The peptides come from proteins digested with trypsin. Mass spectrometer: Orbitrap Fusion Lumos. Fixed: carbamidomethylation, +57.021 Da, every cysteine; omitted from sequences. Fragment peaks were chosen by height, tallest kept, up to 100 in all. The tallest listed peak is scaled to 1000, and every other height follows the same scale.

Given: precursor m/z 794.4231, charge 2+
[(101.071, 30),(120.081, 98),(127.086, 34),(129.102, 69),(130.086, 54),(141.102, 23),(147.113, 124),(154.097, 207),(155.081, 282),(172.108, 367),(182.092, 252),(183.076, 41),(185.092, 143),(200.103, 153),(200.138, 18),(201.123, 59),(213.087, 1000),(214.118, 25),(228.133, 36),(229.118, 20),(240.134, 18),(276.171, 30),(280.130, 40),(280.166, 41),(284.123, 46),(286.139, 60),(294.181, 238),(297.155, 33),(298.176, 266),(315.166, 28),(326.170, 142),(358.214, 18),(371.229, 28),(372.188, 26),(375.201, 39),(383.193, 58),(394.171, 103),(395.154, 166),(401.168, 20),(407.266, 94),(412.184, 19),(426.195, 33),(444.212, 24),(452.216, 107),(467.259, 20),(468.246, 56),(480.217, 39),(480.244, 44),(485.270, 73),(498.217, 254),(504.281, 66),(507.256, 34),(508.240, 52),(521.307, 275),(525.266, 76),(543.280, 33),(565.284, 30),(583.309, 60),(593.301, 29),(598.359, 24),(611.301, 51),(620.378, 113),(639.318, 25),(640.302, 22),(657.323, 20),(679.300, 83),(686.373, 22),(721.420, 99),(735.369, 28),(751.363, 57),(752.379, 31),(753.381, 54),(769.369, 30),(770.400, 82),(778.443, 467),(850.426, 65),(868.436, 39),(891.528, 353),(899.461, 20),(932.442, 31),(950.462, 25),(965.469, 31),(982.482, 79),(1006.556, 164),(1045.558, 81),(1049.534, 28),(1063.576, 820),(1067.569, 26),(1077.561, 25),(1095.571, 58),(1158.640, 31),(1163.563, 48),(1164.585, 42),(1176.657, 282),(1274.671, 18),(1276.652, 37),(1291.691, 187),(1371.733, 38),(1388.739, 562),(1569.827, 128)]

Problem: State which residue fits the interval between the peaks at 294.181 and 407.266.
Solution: It works out to 113.085, which fits leucine or isoleucine (L/I) (residue mass 113.084).

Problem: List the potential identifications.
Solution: QAPDIGDLGTVNLFK
Assignment confidence: firm

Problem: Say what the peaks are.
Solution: a1+ (101.07), Imm-F (120.08), y1-H2O+ (129.10), y1-NH3+ (130.09), y1+ (147.11), a2+ (172.11), b2-H2O+ (182.09), b2-NH3+ (183.08), PD-CO internal (185.09), b2+ (200.10), NL-CO internal (200.14), TV internal (201.12), PD internal (213.09), VN internal (214.12), NL internal (228.13), DI internal (229.12), y2-H2O+ (276.17), b3-NH3+ (280.13), APD internal (284.12), DIG internal (286.14), y2+ (294.18), b3+ (297.16), TVN internal (315.17), PDI internal (326.17), LGTV internal (371.23), GTVN internal (372.19), NLF internal (375.20), PDIG internal (383.19), b4-H2O+ (394.17), b4-NH3+ (395.15), DIGD internal (401.17), y3+ (407.27), b4+ (412.18), PDIGD internal (498.22), y4-NH3+ (504.28), b5-H2O+ (507.26), b5-NH3+ (508.24), y4+ (521.31), b5+ (525.27), PDIGDL internal (611.30), y5+ (620.38), b7-H2O+ (679.30), y6+ (721.42), y7+ (778.44), y8+ (891.53), b10-H2O+ (950.46), y9+ (1006.56), y10-H2O+ (1045.56), y10+ (1063.58), y11-H2O+ (1158.64), b12-H2O+ (1163.56), y11+ (1176.66), y12-NH3+ (1274.67), b13-H2O+ (1276.65), y12+ (1291.69), y13+ (1388.74)

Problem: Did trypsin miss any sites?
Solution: None present.

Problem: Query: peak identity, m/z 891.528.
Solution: Peak m/z 891.528 -> y8+: the last 8 residues (LGTVNLFK), charge 1+.

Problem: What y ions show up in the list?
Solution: y1, y2, y3, y4, y5, y6, y7, y8, y9, y10, y11, y12 and y13.